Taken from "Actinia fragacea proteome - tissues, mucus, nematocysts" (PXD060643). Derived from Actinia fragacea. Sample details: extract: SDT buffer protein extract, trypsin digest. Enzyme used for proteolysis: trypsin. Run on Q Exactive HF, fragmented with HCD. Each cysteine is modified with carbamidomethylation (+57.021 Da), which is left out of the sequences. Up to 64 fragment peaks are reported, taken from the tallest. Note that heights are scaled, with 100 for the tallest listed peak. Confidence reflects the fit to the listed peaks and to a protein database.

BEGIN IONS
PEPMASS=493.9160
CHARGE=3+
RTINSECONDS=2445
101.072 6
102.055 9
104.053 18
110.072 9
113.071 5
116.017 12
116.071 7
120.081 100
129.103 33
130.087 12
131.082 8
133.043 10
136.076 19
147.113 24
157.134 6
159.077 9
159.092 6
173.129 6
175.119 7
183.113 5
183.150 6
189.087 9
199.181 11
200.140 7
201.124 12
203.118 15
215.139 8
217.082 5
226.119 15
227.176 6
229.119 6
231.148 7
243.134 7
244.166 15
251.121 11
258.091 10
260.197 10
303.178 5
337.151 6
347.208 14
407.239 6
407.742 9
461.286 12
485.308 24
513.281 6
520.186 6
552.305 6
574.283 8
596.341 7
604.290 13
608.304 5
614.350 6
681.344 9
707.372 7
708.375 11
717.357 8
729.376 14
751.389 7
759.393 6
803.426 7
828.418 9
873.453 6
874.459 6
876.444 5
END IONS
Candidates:
1. KAFPCFDEPQLK - 0.99
Modifications: only the fixed ones; Calculated monoisotopic mass: 1478.7228 Da; Backbone bonds with an ion: 8 of 11; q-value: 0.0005; Observed mass: 1478.726 Da
Assigned peaks:
* 120.081 = immonium F
* 129.103 = y1-H2O
* 485.308 = y4
* 147.113 = y1
* 729.376 = y6
* 347.208 = b3
* 604.290 = b5
* 130.087 = y1-NH3
* 260.197 = y2
* 133.043 = immonium C(cam)
* 102.055 = immonium E
* 200.140 = b2
* 596.341 = y5-H2O
* 101.072 = immonium Q
* 520.186 = internal-PCFD
* 614.350 = y5
* 183.113 = b2-NH3
* 876.444 = y7